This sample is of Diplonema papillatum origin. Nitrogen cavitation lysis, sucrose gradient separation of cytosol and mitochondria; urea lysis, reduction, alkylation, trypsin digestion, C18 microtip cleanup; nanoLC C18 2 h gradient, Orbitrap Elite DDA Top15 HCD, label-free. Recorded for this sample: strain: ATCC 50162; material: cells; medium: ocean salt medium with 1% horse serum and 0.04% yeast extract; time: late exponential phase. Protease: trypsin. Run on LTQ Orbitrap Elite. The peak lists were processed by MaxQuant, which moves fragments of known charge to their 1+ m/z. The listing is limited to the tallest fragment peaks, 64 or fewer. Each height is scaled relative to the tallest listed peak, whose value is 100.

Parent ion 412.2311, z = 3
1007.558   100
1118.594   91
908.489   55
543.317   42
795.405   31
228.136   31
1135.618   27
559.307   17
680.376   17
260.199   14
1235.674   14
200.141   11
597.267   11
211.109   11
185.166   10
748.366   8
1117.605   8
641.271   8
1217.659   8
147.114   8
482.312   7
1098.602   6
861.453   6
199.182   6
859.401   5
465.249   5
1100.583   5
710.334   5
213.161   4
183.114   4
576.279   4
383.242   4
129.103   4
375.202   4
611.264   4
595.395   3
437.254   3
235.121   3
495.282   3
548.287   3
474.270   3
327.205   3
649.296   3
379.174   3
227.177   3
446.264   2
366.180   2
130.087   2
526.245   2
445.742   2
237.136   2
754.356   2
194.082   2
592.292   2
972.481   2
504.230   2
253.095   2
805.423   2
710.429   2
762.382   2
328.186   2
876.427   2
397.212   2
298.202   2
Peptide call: VQVLDHPGELK
Assignment confidence: very high, 99%
Explained intensity: 77%
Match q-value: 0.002
Source protein: Elongation factor 1 alpha-like protein (C1K9U9)
Cleavage: one end was not made by the enzyme
Stretches of unproven order: G8-E9
Peak labels:
1007.558   100 "y9"
1118.594   91 "y10-NH3"
908.489   55 "y8"
543.317   42 "y5"
795.405   31 "y7"
228.136   31 "b2"
1135.618   27 "y10"
559.307   17 "y10-H2O²⁺"
680.376   17 "y6"
260.199   14 "y2"
1235.674   14 "?"
200.141   11 "a2"
597.267   11 "?"
211.109   11 "b2-NH3"
185.166   10 "VL-CO internal"
748.366   8 "?"
1117.605   8 "y10-H2O"
641.271   8 "?"
1217.659   8 "?"
147.114   8 "y1"
482.312   7 "?"
1098.602   6 "?"
861.453   6 "?"
199.182   6 "?"
859.401   5 "?"
465.249   5 "VLDH internal"
1100.583   5 "?"
710.334   5 "?"
213.161   4 "VL internal"
183.114   4 "?"
576.279   4 "?"
383.242   4 "?"
129.103   4 "y1-H2O"
375.202   4 "?"
611.264   4 "?"
595.395   3 "?"
437.254   3 "?"
235.121   3 "HP internal"
495.282   3 "y9-H2O²⁺"
548.287   3 "?"
474.270   3 "?"
327.205   3 "b3"
649.296   3 "?"
379.174   3 "?"
227.177   3 "?"
446.264   2 "y4"
366.180   2 "LDH internal"
130.087   2 "y1-NH3"
526.245   2 "?"
445.742   2 "y8-H2O²⁺"
237.136   2 "?"
754.356   2 "?"
194.082   2 "?"
592.292   2 "?"
972.481   2 "?"
504.230   2 "?"
253.095   2 "DH internal"
805.423   2 "?"
710.429   2 "?"
762.382   2 "?"
328.186   2 "VLD internal"
876.427   2 "?"
397.212   2 "PGEL internal"
298.202   2 "?"